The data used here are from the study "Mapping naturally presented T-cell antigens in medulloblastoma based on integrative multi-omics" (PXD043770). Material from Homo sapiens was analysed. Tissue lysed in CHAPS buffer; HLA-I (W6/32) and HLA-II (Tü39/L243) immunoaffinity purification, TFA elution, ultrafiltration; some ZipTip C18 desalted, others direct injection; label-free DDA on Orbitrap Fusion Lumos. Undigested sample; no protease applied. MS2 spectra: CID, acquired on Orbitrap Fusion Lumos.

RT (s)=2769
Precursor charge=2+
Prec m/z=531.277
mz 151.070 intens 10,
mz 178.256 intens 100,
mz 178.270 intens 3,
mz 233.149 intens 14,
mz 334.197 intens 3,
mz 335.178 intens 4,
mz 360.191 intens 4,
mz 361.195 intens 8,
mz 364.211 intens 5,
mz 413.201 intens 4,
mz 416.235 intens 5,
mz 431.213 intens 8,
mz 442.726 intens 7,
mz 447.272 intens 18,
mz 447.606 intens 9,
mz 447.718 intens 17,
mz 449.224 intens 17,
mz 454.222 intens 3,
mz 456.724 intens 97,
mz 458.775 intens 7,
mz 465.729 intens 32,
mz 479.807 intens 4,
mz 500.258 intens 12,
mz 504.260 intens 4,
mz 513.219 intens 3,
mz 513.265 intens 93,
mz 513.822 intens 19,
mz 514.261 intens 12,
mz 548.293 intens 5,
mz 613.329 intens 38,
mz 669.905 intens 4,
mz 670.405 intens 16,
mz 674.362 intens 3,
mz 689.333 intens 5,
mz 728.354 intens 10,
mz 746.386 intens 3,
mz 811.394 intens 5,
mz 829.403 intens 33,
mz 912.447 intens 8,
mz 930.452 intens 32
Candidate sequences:
#1 RDLEVDTTL 99%
PTMs: none
Chemical formula: C44H76N12O18
Theoretical neutral mass: 1060.5401 Da
Bond coverage: 5 of 8
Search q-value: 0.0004
Protein match: Collagen alpha-1(I) chain (COL1A1, P02452)
Protein positions: 1227-1235
Organism: Homo sapiens
Ions assigned:
233.15 → y_2
334.20 → y_3
449.22 → y_4
548.29 → y_5
514.26 → b_4
613.33 → b_5
728.35 → b_6
829.40 → b_7
930.45 → b_8
465.73 → b_8++
431.21 → y_4-H2O
811.39 → b_7-H2O
912.45 → b_8-H2O
456.72 → b_8-H2O++